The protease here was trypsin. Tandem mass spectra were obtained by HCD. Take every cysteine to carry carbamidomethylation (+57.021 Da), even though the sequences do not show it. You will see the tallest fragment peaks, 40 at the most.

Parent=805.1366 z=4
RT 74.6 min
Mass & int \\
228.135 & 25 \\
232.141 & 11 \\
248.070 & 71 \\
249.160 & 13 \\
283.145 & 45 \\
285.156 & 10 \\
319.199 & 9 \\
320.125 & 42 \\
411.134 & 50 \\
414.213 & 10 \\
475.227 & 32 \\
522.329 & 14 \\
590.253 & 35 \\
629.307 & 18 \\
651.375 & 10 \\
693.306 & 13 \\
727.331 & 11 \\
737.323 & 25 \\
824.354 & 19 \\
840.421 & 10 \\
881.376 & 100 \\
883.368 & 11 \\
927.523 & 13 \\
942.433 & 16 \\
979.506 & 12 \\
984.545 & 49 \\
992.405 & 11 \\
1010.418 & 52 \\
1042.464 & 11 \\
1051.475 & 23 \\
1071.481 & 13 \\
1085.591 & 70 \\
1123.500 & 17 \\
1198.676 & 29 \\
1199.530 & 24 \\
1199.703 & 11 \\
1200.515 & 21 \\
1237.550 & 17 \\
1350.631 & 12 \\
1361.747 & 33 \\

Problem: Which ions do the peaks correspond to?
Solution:
int NI	228.135
y(2)	232.141
a(2)	249.160
int NIG	285.156
b(3)	414.213
y(4)	475.227
y(5)	590.253
b(6)	629.307
b(12)^2+	693.306
y(6)	737.323
y(7)	824.354
y(8)	881.376
b(9)	942.433
y(9)-H2O	992.405
y(9)	1010.418
b(10)	1071.481
y(10)	1123.500
b(11)	1199.530
y(11)	1237.550
y(12)	1350.631

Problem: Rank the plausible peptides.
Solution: YIHGGTPTDEQWVNIGVLNLEGSFDNEGR - 99%

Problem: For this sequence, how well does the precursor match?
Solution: The deviation from the calculated m/z of 805.1351 is +1.9 ppm.

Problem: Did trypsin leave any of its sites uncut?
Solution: Count: 0.

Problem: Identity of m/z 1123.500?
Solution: Peak at m/z 1123.500, assigned y(10): the last 10 residues (LEGSFDNEGR), charge 1+.

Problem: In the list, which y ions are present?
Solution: y2, y4, y5, y6, y7, y8, y9, y10, y11 and y12.